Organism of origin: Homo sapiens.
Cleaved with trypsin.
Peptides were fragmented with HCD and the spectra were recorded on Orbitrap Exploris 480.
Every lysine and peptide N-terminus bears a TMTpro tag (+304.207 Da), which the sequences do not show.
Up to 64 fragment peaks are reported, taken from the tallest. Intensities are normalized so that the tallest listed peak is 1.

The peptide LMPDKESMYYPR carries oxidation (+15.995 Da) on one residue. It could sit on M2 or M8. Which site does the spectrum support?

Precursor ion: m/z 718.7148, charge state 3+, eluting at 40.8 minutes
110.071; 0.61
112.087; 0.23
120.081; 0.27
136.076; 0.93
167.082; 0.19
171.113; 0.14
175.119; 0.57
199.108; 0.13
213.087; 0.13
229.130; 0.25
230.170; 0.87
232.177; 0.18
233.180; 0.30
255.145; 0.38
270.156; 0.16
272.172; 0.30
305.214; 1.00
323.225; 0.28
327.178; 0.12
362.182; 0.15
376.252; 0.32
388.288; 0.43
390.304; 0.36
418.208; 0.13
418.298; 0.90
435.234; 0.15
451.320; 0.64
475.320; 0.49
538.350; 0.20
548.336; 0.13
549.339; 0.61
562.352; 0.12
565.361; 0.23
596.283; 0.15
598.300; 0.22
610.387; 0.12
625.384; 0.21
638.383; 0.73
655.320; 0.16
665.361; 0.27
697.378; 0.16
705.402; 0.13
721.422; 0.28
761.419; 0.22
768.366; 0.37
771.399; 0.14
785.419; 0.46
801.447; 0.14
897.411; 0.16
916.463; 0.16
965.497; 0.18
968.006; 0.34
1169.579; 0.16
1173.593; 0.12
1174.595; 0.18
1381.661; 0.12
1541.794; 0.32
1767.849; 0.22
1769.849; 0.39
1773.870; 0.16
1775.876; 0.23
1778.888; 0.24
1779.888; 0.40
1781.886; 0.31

b2+ at 549.339, b7++ at 705.402 and b4+ at 761.419 can be matched with the modification on M8, but not with it on M2. Site: M8. Peptide: LMPDKESM(+15.99)YYPR.

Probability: 0.99
Marked peaks: 112.087 imm. R-NH3 | 136.076 imm. Y | 175.119 y1+ | 255.145 y2-NH3+ | 272.172 y2+ | 305.214 tag ion | 390.304 a1+ | 418.208 y3-NH3+ | 418.298 b1+ | 435.234 y3+ | 549.339 b2+ | 598.300 y4+ | 697.378 parent-CH4SO+++ | 705.402 b7++ | 761.419 b4+ | 768.366 y6-CH4SO+ | 897.411 y7-CH4SO+ | 1541.794 y10-CH4SO+